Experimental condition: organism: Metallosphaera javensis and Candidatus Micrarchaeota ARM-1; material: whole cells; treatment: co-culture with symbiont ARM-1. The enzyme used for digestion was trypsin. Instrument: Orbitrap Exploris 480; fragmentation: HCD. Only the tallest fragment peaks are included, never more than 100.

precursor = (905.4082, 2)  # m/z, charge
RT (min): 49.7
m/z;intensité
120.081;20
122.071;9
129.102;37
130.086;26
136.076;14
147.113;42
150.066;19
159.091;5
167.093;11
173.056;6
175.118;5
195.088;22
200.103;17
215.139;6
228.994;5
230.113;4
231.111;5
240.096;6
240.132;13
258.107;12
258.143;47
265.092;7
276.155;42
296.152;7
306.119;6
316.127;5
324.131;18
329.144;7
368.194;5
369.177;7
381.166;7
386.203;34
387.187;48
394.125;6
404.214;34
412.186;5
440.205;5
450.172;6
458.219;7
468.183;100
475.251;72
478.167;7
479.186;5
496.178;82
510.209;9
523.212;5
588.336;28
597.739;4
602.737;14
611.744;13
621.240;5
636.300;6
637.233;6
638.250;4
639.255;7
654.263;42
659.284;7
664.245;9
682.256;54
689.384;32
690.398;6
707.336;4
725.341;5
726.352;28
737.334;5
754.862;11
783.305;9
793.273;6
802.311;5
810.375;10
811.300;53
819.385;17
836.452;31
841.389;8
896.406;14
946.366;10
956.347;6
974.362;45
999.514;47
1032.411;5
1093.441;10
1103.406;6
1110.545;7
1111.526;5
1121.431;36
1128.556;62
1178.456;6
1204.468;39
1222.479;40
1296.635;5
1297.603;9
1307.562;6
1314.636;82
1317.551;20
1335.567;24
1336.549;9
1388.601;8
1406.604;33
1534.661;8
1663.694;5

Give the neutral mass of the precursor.
1808.802 Da, calculated as (m/z − 1.00728) × 2.

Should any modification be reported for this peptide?
None.

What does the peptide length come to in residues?
Peptide length = 15 residues.

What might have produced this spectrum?
GDEGHWEYFTLAQEK [confident]

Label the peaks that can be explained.
  120.081 Imm-F
  129.102 y(1)-H2O
  130.086 y(1)-NH3
  136.076 Imm-Y
  147.113 y(1)
  159.091 Imm-W
  167.093 int GH-CO
  173.056 b(2)
  195.088 int GH
  200.103 int AQ
  215.139 int TL
  230.113 int QE-CO
  240.096 int QE-H2O
  258.107 int QE
  258.143 y(2)-H2O
  276.155 y(2)
  306.119 int EGH-H2O
  316.127 int WE
  324.131 int EGH
  329.144 int AQE
  381.166 int GHW
  386.203 y(3)-H2O
  387.187 y(3)-NH3
  404.214 y(3)
  412.186 int YFT
  458.219 y(4)-NH3
  468.183 a(5)
  475.251 y(4)
  478.167 b(5)-H2O
  496.178 b(5)
  510.209 int EGHW
  588.336 y(5)
  602.737 b(10)-H2O++
  611.744 b(10)++
  654.263 a(6)
  659.284 b(11)-H2O++
  664.245 b(6)-H2O
  682.256 b(6)
  689.384 y(6)
  726.352 y(11)++
  754.862 y(12)++
  783.305 a(7)
  810.375 y(13)-H2O++
  811.300 b(7)
  819.385 y(13)++
  836.452 y(7)
  896.406 precursor-H2O++
  946.366 a(8)
  956.347 b(8)-H2O
  974.362 b(8)
  999.514 y(8)
  1093.441 a(9)
  1110.545 y(9)-H2O
  1111.526 y(9)-NH3
  1121.431 b(9)
  1128.556 y(9)
  1204.468 b(10)-H2O
  1222.479 b(10)
  1296.635 y(10)-H2O
  1297.603 y(10)-NH3
  1307.562 a(11)
  1314.636 y(10)
  1317.551 b(11)-H2O
  1335.567 b(11)
  1388.601 b(12)-H2O
  1406.604 b(12)
  1534.661 b(13)
  1663.694 b(14)

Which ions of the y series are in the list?
y1, y2, y3, y4, y5, y6, y7, y8, y9, y10, y11, y12 and y13.

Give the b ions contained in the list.
b2, b5, b6, b7, b8, b9, b10, b11, b12, b13 and b14.

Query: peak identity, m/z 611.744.
At m/z 611.744 the ion is b(10)++, which denotes the first 10 residues (GDEGHWEYFT), charge 2+.

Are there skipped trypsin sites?
Zero missed sites.